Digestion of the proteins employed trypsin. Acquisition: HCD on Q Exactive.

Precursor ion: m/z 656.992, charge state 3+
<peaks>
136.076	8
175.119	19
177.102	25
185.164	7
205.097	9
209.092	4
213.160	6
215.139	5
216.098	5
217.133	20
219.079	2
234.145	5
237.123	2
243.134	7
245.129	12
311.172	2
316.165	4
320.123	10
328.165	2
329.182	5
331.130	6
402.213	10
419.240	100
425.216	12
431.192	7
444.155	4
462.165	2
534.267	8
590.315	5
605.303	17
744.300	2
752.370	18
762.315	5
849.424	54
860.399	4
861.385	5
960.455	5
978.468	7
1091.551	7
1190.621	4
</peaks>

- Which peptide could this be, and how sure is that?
  GFDMNTLVIEPFADPFR [99%]

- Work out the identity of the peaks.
  175.119 (y1), 419.240 (y3), 534.267 (y4), 605.303 (y5), 752.370 (y6), 849.424 (y7), 425.216 (y7++), 978.468 (y8), 1091.551 (y9), 1190.621 (y10), 205.097 (b2), 320.123 (b3), 402.213 (y3-NH3), 960.455 (y8-H2O), 762.315 (b7-NH3), 860.399 (b8-H2O), 861.385 (b8-NH3), 177.102 (a2), 185.164 (internal LV-CO), 213.160 (internal LV), 215.139 (internal TL), 216.098 (internal NT), 217.133 (internal PF-CO), 243.134 (internal IE), 245.129 (internal PF), 311.172 (internal NTL-H2O), 316.165 (internal PFA), 329.182 (internal NTL), 431.192 (internal PFAD), 462.165 (internal DMNT)

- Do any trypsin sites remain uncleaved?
  Count: 0.

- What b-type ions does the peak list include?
  b2 and b3.